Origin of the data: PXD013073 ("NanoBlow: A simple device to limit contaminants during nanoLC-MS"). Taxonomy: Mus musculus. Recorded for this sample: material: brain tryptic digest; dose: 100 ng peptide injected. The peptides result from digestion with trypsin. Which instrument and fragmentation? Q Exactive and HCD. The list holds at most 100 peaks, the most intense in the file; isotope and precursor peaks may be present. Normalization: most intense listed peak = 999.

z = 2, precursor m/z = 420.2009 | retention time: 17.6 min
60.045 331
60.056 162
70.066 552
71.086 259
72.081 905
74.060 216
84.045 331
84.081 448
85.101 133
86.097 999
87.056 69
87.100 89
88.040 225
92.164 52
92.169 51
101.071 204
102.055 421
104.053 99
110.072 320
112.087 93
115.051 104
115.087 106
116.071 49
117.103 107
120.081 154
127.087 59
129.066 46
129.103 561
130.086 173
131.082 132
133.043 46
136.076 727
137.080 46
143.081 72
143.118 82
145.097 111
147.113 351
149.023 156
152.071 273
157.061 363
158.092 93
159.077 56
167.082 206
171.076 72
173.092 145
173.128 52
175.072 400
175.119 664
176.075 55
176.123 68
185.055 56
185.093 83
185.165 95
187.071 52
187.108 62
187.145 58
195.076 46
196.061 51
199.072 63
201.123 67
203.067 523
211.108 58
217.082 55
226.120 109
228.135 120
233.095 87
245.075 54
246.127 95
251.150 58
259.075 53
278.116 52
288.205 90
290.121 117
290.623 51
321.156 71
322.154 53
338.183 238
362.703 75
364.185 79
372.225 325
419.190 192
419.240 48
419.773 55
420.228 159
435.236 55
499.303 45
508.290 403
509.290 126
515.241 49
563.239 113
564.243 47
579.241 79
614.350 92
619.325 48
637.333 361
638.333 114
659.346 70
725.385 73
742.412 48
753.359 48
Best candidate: SDEGIYR
Probability correct: 0.99
Formula: C35H54N10O14
Precursor error: +6.1 ppm
Backbone bonds with an ion: 4 of 6
Measured neutral mass: 838.387 Da
Ion assignments:
86.10	immonium L/I
136.08	immonium Y
175.12	y1
203.07	b2
102.06	immonium E
508.29	y4
175.07	a2
637.33	y5
84.05	immonium E-H2O
60.05	a1
338.18	y2
88.04	immonium D
509.29	y4+i
638.33	y5+i
158.09	y1-NH3
112.09	immonium R-NH3
87.10	immonium L/I+i
321.16	y2-NH3
176.12	y1+i
185.06	b2-H2O
176.08	a2+i
619.33	y5-H2O
137.08	immonium Y+i